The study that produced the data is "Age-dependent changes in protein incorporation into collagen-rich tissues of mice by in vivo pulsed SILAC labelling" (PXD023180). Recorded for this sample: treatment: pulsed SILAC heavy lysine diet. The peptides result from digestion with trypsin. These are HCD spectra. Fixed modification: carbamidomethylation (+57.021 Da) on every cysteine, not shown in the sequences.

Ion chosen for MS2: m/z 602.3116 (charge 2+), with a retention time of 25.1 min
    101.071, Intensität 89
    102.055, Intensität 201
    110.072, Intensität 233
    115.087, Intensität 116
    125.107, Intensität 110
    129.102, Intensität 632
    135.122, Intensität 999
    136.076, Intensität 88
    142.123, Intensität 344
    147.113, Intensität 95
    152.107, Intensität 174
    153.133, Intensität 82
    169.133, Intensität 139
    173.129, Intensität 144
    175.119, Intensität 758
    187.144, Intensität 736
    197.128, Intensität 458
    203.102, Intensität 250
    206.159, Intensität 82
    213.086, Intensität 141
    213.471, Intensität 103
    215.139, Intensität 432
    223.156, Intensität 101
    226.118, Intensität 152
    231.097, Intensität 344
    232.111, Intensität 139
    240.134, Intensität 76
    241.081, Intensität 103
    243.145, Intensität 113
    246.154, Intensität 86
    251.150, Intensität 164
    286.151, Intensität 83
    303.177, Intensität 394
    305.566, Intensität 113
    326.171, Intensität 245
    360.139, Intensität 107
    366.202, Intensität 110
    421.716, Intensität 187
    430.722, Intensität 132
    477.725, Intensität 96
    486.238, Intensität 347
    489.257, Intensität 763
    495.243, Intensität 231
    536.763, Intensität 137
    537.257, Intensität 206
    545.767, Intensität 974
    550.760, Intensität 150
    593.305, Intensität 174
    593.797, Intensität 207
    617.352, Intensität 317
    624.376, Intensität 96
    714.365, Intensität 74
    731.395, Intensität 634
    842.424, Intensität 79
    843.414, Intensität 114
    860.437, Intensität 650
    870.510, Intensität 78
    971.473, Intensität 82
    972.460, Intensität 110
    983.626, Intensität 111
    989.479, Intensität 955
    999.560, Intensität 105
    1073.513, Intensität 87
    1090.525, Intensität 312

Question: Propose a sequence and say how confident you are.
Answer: LTEENKWQR
Chance of being right: 0.99

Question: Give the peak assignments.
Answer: imm(Q) (101.071), imm(E) (102.055), y1 (175.119), a2 (187.144), b2-H2O (197.128), int TE-CO (203.102), int TE-H2O (213.086), b2 (215.139), int TE (231.097), int NK (243.145), y2-NH3 (286.151), y2 (303.177), b3-H2O (326.171), int TEE (360.139), y5++ (366.202), y6-H2O++ (421.716), y6++ (430.722), y7-H2O++ (486.238), y3 (489.257), y7++ (495.243), y8-H2O++ (536.763), y8-NH3++ (537.257), y8++ (545.767), parent-H2O++ (593.305), parent-NH3++ (593.797), y4 (617.352), y5-NH3 (714.365), y5 (731.395), y6-H2O (842.424), y6-NH3 (843.414), y6 (860.437), y7-H2O (971.473), y7-NH3 (972.460), y7 (989.479), y8 (1090.525)